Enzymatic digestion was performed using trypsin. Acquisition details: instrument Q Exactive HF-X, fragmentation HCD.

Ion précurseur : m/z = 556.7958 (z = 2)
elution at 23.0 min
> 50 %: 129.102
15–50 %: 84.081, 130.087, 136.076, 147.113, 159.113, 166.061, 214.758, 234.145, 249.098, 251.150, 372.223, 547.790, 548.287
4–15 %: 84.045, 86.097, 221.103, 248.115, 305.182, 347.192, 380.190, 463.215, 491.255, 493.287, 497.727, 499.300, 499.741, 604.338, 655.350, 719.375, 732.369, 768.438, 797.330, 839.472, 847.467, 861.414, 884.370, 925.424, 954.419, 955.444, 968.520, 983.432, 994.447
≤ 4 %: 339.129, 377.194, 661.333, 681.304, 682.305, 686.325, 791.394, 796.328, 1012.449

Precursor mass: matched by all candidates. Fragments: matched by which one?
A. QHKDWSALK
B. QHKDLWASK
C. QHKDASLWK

QHKDLWASK, listed as B. b and y ion matches: 4 for A, 6 for B and 4 for C.

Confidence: 99%
Explained peaks:
84.045 Q-NH3 immonium
84.081 K-NH3 immonium
86.097 L/I immonium
129.102 y1-H2O+
130.087 y1-NH3+
147.113 y1+
234.145 y2+
248.115 b2-H2O+
249.098 b2-NH3+
305.182 y3+
377.194 b3-NH3+
547.790 prec-H2O++
548.287 prec-NH3++
604.338 y5+
719.375 y6+
847.467 y7+